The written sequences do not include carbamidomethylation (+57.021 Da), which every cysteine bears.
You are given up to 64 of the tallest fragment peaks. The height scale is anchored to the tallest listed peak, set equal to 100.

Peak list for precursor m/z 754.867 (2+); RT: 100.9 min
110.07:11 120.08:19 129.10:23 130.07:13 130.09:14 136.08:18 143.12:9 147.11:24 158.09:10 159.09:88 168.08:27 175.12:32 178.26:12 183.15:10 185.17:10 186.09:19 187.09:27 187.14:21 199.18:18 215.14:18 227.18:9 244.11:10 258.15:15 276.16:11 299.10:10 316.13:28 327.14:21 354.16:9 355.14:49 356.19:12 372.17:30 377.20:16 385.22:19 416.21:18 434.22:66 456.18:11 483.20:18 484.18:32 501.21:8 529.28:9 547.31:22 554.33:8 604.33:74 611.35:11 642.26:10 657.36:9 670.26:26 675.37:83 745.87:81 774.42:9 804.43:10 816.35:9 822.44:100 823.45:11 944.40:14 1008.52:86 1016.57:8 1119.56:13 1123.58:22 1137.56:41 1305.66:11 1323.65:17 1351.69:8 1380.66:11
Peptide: QGWEWFAGIGTEK, probability 0.90
Chemical formula: C71H97N17O20
Monoisotopic mass: 1507.7096 Da
Cleavages seen: 11 of 12
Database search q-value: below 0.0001
Neutral mass: 1507.719 Da
Order not shown by the fragments: T11-E12
Assignments:
m/z 120.08: imm F
m/z 129.10: y_1-H2O
m/z 130.09: y_1-NH3
m/z 147.11: y_1
m/z 158.09: a_2
m/z 159.09: imm W
m/z 168.08: b_2-H2O
m/z 186.09: b_2
m/z 244.11: GW internal
m/z 258.15: y_2-H2O
m/z 316.13: WE internal
m/z 354.16: b_3-H2O
m/z 355.14: b_3-NH3
m/z 372.17: b_3
m/z 377.20: y_3
m/z 416.21: y_4-H2O
m/z 434.22: y_4
m/z 483.20: b_4-H2O
m/z 484.18: b_4-NH3
m/z 501.21: b_4
m/z 547.31: y_5
m/z 604.33: y_6
m/z 657.36: y_7-H2O
m/z 670.26: b_5-NH3
m/z 675.37: y_7
m/z 804.43: y_8-H2O
m/z 816.35: b_6-H2O
m/z 822.44: y_8
m/z 944.40: b_8-H2O
m/z 1008.52: y_9
m/z 1119.56: y_10-H2O
m/z 1137.56: y_10
m/z 1323.65: y_11
m/z 1380.66: y_12

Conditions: organism=Moorella thermoacetica ATCC 39073. The sample: strain: ATCC 39073. The proteins had been digested by trypsin. Fragment spectra were generated by HCD and measured on Orbitrap Fusion Lumos.